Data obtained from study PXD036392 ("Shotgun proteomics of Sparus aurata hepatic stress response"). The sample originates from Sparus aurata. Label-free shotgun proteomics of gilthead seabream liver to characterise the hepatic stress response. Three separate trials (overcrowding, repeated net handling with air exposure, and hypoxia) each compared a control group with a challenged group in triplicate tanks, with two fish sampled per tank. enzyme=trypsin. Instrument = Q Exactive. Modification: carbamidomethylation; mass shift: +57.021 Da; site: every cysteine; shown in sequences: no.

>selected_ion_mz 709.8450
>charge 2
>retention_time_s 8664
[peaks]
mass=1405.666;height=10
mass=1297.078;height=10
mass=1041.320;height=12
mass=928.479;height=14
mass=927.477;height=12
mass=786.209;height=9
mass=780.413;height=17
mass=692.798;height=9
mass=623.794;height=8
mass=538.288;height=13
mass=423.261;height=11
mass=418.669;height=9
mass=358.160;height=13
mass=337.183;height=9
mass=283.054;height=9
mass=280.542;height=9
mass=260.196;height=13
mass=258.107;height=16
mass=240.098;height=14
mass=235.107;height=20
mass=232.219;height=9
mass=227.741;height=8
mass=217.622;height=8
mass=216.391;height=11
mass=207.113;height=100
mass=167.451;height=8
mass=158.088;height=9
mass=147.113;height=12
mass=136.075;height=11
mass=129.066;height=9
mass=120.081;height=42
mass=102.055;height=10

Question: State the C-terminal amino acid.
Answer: Lysine, K.

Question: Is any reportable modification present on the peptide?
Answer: None.

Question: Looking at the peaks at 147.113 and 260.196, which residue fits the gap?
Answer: The gap is 113.083, which matches leucine or isoleucine (L/I), residue mass 113.084.

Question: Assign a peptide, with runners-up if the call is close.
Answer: SFEQFLEDYLK [very high]

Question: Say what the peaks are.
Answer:
147.11 → y1 +K
260.20 → y2 +L
423.26 → y3 +Y
538.29 → y4 +D
780.41 → y6 +LE
927.48 → y7 +F
235.11 → b2 +SF
207.11 → a2
240.10 → int EQ-H2O
258.11 → int EQ
358.16 → int LED
102.06 → Imm-E
120.08 → Imm-F
136.08 → Imm-Y

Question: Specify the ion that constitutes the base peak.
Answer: Peak at m/z 207.113, assigned a2: the first 2 residues (SF), charge 1+, minus CO.